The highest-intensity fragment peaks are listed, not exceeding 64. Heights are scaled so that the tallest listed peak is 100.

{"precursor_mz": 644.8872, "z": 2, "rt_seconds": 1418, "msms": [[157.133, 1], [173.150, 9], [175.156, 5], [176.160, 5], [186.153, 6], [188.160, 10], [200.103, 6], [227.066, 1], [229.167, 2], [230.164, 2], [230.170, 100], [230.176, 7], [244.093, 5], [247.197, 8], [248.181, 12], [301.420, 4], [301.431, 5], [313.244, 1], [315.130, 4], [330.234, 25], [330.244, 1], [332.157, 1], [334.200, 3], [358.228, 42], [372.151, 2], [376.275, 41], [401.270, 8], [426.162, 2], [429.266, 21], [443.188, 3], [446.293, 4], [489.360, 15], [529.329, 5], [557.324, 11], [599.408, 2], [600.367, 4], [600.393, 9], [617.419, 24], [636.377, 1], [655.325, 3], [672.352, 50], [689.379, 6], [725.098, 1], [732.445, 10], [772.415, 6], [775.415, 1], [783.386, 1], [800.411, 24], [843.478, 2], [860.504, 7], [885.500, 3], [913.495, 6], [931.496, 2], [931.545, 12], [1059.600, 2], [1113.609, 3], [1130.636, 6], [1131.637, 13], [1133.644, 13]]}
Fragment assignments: 376.275 y1 +K(+229.16), 489.360 y2 +I, 617.419 y3 +Q, 732.445 y4 +D, 860.504 y5 +Q, 931.545 y6 +A, 358.228 b1 +(+229.16)-Q, 429.266 b2 +A, 557.324 b3 +Q, 672.352 b4 +D, 800.411 b5 +Q, 913.495 b6 +I, 599.408 y3-H2O, 600.393 y3-NH3, 843.478 y5-NH3, 655.325 b4-NH3, 783.386 b5-NH3, 330.234 a1, 401.270 a2, 529.329 a3, 772.415 a5, 885.500 a6, 636.377 prec-NH3++, 200.103 int(AQ), 244.093 int(QD), 315.130 int(AQD), 372.151 int(QDQ), 443.188 int(AQDQ), 230.170 cleaved tag
Top candidate: (+229.16)-QAQDQIK(+229.16)
Probability: 99%
Competing matches: nothing close
Mods: a TMT 6/10/11-plex tag on the N-terminus and a TMT 6/10/11-plex tag on K7 | Formula: C50[13C]8H99N13[15N]2O17 | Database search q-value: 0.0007 | From protein: Ezrin (Ezr, P26040)

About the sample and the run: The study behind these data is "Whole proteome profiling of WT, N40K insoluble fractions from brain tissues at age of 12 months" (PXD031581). Species sampled: Mus musculus. The sample: run type: fraction series; material: hippocampus; time: 12 months of age; extract: RIPA-insoluble fraction (8 M urea, 2% SDS); tmt mix: wild type and N40K transgenic; fraction: 34. Protease used: trypsin. Spectra were acquired by HCD fragmentation; the instrument was Q Exactive HF.